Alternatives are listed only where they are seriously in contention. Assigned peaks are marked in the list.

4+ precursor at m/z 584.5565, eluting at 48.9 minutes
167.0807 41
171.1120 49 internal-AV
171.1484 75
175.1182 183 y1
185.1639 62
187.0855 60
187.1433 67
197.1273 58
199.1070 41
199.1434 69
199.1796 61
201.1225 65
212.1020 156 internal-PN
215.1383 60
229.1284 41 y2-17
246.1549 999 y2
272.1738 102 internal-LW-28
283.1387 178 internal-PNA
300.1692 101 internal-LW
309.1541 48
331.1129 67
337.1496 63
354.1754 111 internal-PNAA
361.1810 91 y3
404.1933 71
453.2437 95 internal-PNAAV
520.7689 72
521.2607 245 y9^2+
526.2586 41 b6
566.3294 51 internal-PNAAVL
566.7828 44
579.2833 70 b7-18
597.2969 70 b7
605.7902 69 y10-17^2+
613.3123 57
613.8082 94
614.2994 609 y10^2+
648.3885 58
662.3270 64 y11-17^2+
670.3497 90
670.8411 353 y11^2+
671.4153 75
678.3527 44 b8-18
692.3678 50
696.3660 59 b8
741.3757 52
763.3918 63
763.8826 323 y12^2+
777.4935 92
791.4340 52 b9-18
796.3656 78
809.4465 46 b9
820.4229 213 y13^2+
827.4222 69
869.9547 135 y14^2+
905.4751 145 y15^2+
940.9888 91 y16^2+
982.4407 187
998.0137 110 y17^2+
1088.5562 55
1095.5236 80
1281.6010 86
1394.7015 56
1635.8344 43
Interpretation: VGSPNAAVLWLWSSHNRVN[+0.9840]AR 98%
Modifications: deamidation on N19
Elemental formula: C104H159N33O29
Theoretical neutral mass: 2334.1981 Da
Mass error: -0.5 ppm
Explained intensity: 68%
Protein match: Sulfhydryl oxidase 1 (QSOX1, O00391)

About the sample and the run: Sample from Homo sapiens. Conditions of this sample: strain: MDA-MB-231; material: conditioned medium (secretome); method: SILAC, Q Exactive. Enzymatic digestion was performed using trypsin. Ions fragmented via HCD.